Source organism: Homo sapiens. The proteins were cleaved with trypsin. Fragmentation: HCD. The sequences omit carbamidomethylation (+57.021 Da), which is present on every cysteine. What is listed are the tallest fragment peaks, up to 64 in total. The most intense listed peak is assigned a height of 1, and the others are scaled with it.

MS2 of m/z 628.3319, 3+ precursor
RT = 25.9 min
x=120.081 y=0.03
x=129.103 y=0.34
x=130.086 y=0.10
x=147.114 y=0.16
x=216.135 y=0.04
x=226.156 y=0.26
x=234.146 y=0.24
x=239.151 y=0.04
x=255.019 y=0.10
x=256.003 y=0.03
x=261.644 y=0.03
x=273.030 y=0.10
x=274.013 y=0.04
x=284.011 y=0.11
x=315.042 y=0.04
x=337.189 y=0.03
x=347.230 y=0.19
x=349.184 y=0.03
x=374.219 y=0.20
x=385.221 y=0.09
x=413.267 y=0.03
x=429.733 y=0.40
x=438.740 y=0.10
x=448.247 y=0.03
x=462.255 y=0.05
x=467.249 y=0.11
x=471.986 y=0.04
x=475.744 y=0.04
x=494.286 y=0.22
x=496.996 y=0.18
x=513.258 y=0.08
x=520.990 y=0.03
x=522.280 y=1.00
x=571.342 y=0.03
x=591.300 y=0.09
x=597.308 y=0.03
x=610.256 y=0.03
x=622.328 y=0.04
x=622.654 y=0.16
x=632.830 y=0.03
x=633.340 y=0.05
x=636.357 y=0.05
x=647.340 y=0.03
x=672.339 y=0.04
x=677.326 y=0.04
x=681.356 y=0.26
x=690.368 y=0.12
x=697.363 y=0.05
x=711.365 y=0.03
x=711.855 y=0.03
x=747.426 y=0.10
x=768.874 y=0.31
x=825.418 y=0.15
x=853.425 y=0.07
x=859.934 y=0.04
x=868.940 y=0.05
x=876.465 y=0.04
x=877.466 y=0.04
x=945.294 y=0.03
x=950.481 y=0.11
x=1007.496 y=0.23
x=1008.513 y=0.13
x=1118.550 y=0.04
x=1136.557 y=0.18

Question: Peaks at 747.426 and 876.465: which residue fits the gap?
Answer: Observed difference: 129.039. Matching residue: glutamate (E). Residue mass: 129.043.

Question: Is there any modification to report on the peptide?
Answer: No.

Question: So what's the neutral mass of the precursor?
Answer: The neutral mass is 1881.974 Da, from (m/z − 1.00728) × 3.

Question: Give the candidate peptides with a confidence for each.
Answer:
* VREHPKEGPYVEDLSK | near certain

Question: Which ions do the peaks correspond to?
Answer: 147.11 (y1); 234.15 (y2); 347.23 (y3); 462.26 (y4); 591.30 (y5); 690.37 (y6); 853.43 (y7); 950.48 (y8); 475.74 (y8^2); 1007.50 (y9); 1136.56 (y10); 632.83 (y11^2); 681.36 (y12^2); 385.22 (b3); 522.28 (b4); 261.64 (b4^2); 747.43 (b6); 374.22 (b6^2); 876.47 (b7); 438.74 (b7^2); 467.25 (b8^2); 597.31 (b10^2); 711.37 (b12^2); 768.87 (b13^2); 825.42 (b14^2); 868.94 (b15^2); 129.10 (y1-H2O); 130.09 (y1-NH3); 216.14 (y2-H2O); 1118.55 (y10-H2O); 672.34 (y12-H2O^2); 239.15 (b2-NH3); 429.73 (b7-H2O^2); 859.93 (b15-H2O^2); 494.29 (a4); 622.33 (precursor-H2O^3); 622.65 (precursor-NH3^3); 226.16 (internal PK); 877.47 (b7+i)

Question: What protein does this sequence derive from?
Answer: Kinesin-like protein KIF16B (KIF16B, Q96L93), residues 174 to 189.

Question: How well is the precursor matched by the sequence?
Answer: m/z (calc) = 628.3268; error = +8.2 ppm.

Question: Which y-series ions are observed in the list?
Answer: y1, y2, y3, y4, y5, y6, y7, y8, y9, y10, y11 and y12.

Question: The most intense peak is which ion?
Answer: m/z 522.280 corresponds to b4, i.e. the first 4 residues (VREH), charge 1+.